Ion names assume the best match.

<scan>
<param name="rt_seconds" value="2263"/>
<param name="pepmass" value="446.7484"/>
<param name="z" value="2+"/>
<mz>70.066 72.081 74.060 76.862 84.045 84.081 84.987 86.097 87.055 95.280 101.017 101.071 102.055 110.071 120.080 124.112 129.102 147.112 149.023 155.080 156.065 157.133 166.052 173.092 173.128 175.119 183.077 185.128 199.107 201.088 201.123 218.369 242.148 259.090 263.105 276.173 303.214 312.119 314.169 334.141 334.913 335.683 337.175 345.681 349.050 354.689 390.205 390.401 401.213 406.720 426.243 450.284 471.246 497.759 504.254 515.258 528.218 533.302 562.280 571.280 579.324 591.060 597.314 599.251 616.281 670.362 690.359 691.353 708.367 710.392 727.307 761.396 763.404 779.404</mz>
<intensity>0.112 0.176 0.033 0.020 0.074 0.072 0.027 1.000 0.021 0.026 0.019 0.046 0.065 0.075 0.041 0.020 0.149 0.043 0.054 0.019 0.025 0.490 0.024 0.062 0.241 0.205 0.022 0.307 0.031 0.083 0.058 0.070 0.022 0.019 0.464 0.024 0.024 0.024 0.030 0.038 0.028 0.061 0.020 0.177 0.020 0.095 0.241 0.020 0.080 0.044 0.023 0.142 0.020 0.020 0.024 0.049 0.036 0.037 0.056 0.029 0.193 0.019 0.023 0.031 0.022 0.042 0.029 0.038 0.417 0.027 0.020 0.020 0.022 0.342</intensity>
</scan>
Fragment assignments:
- L/I immonium, 86.10
- a2, 157.13
- y5, 708.37
- y6, 779.40
- b2, 185.13
- y6^2, 390.21
- y1, 175.12
- y4, 579.32
- y5-H2O^2, 345.68
- y3, 450.28
- y5^2, 354.69
- int(AE), 201.09
- E-H2O immonium, 84.05
- K-NH3 immonium, 84.08
- E immonium, 102.06
- int(AE-CO), 173.09
- F immonium, 120.08
- b3, 314.17
- y5-H2O, 690.36
- int(FK), 276.17
- y2, 303.21
- int(AE-H2O), 183.08
- y6-H2O, 761.40
- int(EE), 259.09
Proposed peptide: LAEEFKR (confidence 0.99)
Modifications: none | Formula: C40H65N11O12 | Calculated mass: 891.4814 Da | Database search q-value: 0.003 | Termini: one end was not made by the enzyme | Order not shown by the fragments: none

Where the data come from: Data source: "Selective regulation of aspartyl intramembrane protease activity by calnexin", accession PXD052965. This one is from Mus musculus. The sample: material: testis; treatment: immunoprecipitation with anti-SPPL2c beads; extract: 0.5% DDM lysate, on-bead tryptic digest. Cleavage enzyme: trypsin. Instrument of acquisition: Q Exactive HF.